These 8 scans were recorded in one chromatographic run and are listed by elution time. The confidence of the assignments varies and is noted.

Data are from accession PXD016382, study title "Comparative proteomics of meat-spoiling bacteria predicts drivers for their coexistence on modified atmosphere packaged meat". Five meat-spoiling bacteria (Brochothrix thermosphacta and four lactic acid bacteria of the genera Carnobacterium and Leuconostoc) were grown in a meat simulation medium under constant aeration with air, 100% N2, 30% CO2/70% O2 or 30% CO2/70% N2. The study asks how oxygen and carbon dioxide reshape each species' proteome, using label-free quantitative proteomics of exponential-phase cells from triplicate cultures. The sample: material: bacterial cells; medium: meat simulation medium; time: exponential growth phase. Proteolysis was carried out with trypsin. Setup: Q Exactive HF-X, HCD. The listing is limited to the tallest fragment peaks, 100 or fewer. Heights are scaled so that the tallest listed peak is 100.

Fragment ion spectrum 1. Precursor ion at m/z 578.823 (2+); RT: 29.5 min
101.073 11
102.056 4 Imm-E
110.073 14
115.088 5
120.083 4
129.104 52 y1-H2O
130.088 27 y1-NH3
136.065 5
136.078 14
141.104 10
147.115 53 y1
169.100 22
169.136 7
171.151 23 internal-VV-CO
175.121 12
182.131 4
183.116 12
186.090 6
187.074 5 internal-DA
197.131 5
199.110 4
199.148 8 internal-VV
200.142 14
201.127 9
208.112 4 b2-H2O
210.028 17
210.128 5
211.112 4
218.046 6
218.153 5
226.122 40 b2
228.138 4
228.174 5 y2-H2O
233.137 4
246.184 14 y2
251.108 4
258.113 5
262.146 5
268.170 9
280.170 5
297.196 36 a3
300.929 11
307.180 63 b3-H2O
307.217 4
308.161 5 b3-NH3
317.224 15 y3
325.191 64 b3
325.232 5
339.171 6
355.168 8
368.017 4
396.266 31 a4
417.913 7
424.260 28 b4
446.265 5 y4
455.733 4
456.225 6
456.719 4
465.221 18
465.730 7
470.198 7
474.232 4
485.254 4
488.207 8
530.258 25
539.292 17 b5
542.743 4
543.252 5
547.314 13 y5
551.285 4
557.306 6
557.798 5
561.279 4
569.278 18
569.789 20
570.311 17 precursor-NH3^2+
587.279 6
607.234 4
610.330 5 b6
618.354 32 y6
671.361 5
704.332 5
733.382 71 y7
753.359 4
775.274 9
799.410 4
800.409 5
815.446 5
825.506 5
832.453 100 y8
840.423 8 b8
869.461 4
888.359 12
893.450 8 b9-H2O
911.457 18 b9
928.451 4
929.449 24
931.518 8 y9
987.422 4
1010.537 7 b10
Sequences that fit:
1. D[Dehydrated]KVVDATEAVK (90%)

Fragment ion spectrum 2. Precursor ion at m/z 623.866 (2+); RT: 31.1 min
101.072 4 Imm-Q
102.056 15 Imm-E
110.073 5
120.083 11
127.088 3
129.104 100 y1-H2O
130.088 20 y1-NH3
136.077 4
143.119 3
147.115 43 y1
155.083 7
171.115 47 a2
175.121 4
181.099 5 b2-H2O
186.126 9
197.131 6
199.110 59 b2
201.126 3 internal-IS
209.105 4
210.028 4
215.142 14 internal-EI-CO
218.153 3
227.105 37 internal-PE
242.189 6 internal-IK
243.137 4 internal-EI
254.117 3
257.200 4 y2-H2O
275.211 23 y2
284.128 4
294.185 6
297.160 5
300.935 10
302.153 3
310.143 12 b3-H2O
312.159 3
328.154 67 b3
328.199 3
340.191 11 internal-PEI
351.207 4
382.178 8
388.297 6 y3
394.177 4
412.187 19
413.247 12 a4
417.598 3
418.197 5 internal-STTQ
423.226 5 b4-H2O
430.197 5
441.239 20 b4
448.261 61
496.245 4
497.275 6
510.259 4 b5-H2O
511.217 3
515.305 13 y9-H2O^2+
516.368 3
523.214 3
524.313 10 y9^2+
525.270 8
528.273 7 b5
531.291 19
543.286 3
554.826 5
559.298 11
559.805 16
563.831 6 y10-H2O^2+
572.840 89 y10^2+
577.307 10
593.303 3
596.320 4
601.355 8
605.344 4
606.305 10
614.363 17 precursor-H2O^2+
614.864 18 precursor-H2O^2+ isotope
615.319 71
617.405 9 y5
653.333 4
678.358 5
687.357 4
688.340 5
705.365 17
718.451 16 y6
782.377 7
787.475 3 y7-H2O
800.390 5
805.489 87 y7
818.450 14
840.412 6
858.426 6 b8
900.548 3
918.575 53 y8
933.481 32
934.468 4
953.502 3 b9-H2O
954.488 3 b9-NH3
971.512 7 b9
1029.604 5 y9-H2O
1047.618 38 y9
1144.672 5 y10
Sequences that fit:
1. TPEISTTQIKK at M+1 (99%)

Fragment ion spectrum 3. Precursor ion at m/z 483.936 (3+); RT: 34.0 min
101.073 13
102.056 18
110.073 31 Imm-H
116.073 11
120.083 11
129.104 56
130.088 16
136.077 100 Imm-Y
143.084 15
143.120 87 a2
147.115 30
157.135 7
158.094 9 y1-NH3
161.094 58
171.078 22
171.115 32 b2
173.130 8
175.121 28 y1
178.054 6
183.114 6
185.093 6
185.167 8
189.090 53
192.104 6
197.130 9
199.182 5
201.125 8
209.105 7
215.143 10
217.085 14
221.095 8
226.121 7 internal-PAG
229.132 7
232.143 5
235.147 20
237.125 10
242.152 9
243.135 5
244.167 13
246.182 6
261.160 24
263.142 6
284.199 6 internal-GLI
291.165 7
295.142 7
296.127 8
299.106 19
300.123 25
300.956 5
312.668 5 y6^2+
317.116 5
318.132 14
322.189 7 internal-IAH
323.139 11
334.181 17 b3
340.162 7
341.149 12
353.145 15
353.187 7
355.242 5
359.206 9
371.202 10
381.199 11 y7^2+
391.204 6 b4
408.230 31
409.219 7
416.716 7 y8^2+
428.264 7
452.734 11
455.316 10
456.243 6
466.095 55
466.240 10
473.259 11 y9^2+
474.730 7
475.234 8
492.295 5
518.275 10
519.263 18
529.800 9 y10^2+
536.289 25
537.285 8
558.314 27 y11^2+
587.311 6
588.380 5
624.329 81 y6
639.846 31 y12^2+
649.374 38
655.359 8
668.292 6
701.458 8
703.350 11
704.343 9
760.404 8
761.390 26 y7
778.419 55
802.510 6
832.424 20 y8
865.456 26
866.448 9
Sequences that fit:
1. AVYGLIAHPAGHSR at M+1 (99%)

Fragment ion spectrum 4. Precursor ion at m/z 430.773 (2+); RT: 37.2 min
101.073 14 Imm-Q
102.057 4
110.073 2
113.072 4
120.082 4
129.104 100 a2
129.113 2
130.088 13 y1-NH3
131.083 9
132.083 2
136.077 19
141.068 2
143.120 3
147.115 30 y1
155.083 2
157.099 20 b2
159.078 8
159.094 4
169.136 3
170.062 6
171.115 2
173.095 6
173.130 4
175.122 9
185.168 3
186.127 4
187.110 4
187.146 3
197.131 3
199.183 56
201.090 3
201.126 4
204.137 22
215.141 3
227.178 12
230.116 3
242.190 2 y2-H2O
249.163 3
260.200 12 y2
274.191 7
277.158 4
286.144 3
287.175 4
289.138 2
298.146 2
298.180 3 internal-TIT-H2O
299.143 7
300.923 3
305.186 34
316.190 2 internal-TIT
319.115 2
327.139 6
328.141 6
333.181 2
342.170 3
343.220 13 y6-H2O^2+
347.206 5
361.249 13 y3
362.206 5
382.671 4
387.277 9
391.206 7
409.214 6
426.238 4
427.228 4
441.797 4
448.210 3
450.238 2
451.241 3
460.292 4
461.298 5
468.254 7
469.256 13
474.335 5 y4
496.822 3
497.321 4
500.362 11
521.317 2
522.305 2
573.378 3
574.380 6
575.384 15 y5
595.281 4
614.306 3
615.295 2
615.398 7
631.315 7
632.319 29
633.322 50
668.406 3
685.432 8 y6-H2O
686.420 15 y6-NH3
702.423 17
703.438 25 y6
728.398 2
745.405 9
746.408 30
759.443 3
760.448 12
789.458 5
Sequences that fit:
1. GVQTITIK at M+1 (99%)

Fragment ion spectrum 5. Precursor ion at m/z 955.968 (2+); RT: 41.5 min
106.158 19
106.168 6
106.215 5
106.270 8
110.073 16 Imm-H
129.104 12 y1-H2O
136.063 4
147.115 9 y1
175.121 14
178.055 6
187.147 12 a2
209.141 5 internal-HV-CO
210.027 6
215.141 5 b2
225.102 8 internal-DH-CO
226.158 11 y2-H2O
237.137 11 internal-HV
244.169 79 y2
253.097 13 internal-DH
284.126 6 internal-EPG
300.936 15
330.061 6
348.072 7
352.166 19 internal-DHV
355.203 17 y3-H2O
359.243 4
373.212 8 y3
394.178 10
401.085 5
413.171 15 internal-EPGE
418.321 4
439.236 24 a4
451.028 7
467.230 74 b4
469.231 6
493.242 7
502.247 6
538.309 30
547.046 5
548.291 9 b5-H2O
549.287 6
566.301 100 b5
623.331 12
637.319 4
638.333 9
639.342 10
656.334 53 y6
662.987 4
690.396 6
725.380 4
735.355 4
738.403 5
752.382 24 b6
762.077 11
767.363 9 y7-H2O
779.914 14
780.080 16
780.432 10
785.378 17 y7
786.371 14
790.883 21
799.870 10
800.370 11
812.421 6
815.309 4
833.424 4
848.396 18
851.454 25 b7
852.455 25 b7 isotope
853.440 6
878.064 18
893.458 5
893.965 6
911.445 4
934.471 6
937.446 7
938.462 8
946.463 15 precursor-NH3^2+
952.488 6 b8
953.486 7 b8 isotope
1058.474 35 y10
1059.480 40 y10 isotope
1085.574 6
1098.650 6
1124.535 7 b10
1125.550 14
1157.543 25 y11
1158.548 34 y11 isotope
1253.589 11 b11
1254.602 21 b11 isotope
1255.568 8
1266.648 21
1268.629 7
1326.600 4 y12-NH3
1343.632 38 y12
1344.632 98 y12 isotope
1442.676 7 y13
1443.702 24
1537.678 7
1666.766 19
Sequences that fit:
1. TIDHVWVTGDEPGEEPK at M+2 (99%)

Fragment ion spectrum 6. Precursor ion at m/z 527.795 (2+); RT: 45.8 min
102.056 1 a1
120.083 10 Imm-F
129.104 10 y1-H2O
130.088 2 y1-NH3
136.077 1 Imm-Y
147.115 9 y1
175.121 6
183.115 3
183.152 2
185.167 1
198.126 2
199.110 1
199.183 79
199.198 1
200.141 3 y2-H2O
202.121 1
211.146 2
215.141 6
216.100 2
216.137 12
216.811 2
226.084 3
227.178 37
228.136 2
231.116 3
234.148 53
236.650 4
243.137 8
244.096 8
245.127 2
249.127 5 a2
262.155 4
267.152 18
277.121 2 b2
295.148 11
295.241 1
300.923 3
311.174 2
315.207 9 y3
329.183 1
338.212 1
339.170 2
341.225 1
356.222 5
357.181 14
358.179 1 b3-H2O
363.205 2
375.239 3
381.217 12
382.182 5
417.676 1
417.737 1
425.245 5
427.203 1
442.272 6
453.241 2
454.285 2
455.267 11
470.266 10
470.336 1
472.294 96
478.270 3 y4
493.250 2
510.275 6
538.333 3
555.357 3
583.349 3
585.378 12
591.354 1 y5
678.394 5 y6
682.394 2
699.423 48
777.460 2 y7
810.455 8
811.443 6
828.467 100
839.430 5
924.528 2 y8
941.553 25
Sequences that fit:
1. EFVSIYPAK at M+1 (90%)

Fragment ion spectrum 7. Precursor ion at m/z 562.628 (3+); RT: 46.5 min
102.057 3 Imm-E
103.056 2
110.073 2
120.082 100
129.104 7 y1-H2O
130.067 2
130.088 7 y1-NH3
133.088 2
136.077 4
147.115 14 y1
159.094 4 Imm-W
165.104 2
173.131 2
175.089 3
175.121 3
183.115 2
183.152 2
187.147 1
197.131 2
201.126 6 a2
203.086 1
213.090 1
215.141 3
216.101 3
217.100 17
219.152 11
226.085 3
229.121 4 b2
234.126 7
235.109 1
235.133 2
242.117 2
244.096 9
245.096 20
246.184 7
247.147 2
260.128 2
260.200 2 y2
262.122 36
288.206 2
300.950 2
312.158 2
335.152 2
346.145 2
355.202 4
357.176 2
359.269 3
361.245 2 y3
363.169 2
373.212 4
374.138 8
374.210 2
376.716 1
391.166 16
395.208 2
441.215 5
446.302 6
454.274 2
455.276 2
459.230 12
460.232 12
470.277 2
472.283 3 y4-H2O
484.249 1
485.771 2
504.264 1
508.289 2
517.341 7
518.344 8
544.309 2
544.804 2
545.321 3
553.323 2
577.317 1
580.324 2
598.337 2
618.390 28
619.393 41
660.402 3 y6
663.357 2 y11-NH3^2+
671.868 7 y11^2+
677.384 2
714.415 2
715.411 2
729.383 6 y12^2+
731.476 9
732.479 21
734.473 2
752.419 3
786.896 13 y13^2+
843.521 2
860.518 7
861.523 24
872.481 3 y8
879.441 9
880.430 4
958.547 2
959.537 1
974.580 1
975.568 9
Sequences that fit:
1. IDDQRWPN[Deamidated]GLETIK (85%)

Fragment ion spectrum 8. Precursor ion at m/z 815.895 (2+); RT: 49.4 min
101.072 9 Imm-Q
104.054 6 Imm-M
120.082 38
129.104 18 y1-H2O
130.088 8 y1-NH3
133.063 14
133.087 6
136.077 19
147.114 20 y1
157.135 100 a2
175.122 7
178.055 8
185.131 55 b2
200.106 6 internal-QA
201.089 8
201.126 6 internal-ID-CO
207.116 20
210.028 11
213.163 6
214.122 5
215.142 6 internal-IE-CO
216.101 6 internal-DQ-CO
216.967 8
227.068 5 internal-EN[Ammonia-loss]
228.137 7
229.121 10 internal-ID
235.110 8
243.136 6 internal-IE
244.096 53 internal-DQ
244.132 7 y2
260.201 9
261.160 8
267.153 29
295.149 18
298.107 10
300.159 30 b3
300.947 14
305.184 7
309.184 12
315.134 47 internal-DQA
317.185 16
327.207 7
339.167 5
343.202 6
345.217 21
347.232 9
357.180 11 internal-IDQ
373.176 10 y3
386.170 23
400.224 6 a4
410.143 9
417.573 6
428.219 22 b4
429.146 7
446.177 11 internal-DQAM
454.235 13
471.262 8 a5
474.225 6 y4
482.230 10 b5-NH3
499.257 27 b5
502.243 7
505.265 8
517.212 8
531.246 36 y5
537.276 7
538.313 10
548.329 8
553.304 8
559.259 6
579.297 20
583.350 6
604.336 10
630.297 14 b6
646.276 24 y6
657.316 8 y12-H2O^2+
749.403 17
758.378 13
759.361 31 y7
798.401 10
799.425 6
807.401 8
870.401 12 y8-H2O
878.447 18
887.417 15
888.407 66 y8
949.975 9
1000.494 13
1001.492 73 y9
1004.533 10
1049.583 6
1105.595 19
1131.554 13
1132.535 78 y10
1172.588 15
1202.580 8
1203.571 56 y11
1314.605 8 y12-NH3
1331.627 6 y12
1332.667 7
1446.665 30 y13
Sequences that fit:
1. AIDQAMIELDGTEN[Ammonia-loss]K (60%)